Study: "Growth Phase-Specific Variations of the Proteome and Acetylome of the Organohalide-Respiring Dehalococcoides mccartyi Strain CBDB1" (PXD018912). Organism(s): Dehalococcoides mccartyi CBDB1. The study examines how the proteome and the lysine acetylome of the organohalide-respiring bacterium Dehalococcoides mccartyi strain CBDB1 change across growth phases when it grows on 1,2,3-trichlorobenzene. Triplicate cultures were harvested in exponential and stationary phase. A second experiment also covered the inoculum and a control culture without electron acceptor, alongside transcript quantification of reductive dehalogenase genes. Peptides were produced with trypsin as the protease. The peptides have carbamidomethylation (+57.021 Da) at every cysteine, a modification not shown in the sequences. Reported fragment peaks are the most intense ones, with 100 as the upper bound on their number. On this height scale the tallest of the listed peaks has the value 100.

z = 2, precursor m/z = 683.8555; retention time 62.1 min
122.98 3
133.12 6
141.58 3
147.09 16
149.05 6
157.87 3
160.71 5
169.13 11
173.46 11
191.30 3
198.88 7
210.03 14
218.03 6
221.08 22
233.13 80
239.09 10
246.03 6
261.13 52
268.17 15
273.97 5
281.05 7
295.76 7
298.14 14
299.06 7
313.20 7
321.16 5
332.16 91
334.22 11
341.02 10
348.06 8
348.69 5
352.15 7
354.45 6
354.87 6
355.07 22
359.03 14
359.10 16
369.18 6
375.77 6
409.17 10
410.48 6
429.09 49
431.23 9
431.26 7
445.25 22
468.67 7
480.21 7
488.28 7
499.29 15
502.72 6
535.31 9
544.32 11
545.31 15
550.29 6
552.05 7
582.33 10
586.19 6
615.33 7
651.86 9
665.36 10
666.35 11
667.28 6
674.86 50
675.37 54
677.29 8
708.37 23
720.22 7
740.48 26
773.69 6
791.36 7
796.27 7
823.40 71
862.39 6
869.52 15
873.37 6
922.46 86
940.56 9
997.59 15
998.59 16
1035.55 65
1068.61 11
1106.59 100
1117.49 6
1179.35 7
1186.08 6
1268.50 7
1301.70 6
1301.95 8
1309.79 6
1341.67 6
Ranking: {"M[+15.9949]IALVDYGGGNLK": "confident"}
PTMs: oxidation on M1; Formula: C60H99N15O19S; Explained intensity: 46%; Bonds covered: 8 of 12; Measured neutral mass: 1365.696 Da; Stretches of unproven order: M1-I2, G10-K13
Identified fragments: 431.26 is y4 | 488.28 is y5 | 545.31 is y6 | 708.37 is y7 | 823.40 is y8 | 922.46 is y9 | 1035.55 is y10 | 1106.59 is y11 | 261.13 is b2 | 332.16 is b3 | 445.25 is b4 | 544.32 is b5 | 268.17 is b3-CH4SO | 233.13 is a2 | 651.86 is precursor-CH4SO++